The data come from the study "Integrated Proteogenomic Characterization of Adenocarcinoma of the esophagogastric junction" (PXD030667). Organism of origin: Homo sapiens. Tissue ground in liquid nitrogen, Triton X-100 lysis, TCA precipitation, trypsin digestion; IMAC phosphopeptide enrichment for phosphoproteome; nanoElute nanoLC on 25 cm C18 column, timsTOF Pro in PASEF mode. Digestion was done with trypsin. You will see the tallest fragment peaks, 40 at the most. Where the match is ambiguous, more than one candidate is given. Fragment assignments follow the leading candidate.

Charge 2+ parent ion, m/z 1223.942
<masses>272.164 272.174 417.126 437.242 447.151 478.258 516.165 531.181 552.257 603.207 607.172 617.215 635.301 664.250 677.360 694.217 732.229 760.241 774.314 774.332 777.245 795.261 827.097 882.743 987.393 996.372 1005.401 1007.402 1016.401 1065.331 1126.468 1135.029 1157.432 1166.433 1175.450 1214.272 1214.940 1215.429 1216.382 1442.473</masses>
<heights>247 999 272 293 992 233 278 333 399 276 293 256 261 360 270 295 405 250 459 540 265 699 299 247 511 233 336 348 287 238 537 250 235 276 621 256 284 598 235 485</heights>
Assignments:
- 272.174: y2
- 437.242: internal PLPE
- 447.151: b4
- 478.258: y4-H3PO4
- 694.217: b6
- 774.332: y6
- 777.245: b7-H2O
- 795.261: b7
- 987.393: b9-H2O
- 1005.401: b9
- 1016.401: y17-H3PO4 2+
- 1157.432: y19-H2O 2+
- 1166.433: y19 2+
- 1214.940: prec-H2O 2+
- 1215.429: prec-NH3 2+
- 1216.382: y9
- 1442.473: y11
Best match: DMAEC[Carbamidomethyl]STPLPEDC[Carbamidomethyl]S[Phospho]PTHS[Phospho]PR
Posterior probability: 98%
Next best: none
Modifications: carbamidomethylation on C5, carbamidomethylation on C13, phosphorylation on S14 and phosphorylation on S18 | Formula: C91H145N27O42P2S3 | Calculated mass: 2445.8678 Da | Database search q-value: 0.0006 | Protein match: A-kinase anchor protein 13 (AKAP13, Q12802) | Protein positions: 2385-2404 | Protein's organism: Homo sapiens | Measured neutral mass: 2445.869 Da | Residues whose order the peaks leave open: M2-E4, C5-S6, P8-L9, P10-E11, D12-S14, P15-S18, P19-R20